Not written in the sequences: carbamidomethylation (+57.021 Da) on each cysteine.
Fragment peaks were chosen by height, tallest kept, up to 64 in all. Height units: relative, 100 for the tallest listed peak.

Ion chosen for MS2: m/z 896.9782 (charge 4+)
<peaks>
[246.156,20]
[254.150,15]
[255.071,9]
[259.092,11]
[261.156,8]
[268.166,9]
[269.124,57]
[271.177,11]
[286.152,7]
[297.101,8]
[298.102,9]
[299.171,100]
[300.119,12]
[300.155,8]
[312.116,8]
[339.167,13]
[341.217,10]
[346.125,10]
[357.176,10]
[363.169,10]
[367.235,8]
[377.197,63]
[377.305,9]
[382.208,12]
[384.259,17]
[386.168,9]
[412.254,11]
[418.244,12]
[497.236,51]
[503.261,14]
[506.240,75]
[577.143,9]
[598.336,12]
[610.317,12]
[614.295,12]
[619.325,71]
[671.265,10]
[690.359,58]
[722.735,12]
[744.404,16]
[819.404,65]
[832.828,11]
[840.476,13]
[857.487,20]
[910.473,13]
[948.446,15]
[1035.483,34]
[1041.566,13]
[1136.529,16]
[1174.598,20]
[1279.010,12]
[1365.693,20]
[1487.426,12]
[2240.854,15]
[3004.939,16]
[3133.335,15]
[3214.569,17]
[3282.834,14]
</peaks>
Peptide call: IQGIGAGFIPGNLDLSLIDRVEAVTSEEAIEMAR
Probability: 90%
Monoisotopic mass: 3583.8556 Da | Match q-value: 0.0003 | Protein: Cysteine synthase (cysK, A0A191W2I1) | Location: 226-259 | Protein's organism: Vibrio anguillarum | Neutral mass: 3583.884 Da
Assignments: 246.156 y2; 259.092 internal EE; 268.166 internal IPG; 269.124 internal PGN; 271.177 a3; 299.171 b3; 300.155 internal VEA; 346.125 internal SEE; 377.197 y3; 382.208 internal IPGN; 384.259 a4; 412.254 b4; 497.236 internal PGNLD; 506.240 y4; 610.317 internal PGNLDL; 619.325 y5; 690.359 y6; 744.404 b8; 819.404 y7; 857.487 b9; 948.446 y8; 1035.483 y9; 1136.529 y10

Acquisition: Sample origin: Vibrio anguillarum. The study examines how the fish pathogen Vibrio anguillarum adapts its proteome to conditions mimicking vibriosis: growth phase, oxidative stress, iron limitation and exposure to salmon serum (complement). Cell pellets and secretomes were profiled by label-free proteomics. Cultures in LB with 2% salt (LBs20) at 25°C harvested at several OD600 values or grown in M9va with salmon serum; pellet and secretome separated, bead homogenization, TCA precipitation, trypsin digestion, nanoLC-MS/MS on Ultimate 3000 with Q Exactive. Enzyme: trypsin. Spectra from Q Exactive, fragmentation method HCD.